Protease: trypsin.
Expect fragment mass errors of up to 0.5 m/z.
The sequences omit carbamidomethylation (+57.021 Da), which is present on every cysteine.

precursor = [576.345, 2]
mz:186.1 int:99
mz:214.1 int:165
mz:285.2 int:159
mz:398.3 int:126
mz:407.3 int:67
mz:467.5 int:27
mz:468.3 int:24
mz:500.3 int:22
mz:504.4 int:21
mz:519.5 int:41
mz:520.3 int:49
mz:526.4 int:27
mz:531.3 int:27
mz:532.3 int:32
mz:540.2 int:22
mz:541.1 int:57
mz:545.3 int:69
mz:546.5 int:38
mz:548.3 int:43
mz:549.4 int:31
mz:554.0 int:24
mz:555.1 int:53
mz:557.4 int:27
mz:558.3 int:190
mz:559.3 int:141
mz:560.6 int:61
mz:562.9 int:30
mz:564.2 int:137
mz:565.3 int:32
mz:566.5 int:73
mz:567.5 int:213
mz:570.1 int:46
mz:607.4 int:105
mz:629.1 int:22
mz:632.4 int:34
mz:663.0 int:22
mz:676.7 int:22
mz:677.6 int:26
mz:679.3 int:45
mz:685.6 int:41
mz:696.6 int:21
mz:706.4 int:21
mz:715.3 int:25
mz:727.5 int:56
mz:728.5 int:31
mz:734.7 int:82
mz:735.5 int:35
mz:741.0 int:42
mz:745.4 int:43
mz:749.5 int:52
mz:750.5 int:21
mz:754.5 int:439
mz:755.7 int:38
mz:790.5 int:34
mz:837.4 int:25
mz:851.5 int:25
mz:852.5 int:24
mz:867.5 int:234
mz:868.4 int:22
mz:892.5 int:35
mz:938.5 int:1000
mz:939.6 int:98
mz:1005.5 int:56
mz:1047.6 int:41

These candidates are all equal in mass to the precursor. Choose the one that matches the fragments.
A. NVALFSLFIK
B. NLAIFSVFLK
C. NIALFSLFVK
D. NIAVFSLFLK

Answer: A, NVALFSLFIK. Matches (b and y ions) = 15 for A, 6 for B, 3 for C and 11 for D.

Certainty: 99%
Ion assignments:
938.5,y8
754.5,y6
867.5,y7
567.5,prec-H2O^2
214.1,b2
285.2,b3
398.3,b4
607.4,y5
186.1,a2
939.6,y8+i
545.3,b5
407.3,y3
1005.5,b9
727.5,b7-H2O
520.3,y4
745.4,b7
892.5,b8
632.4,b6
868.4,y7+i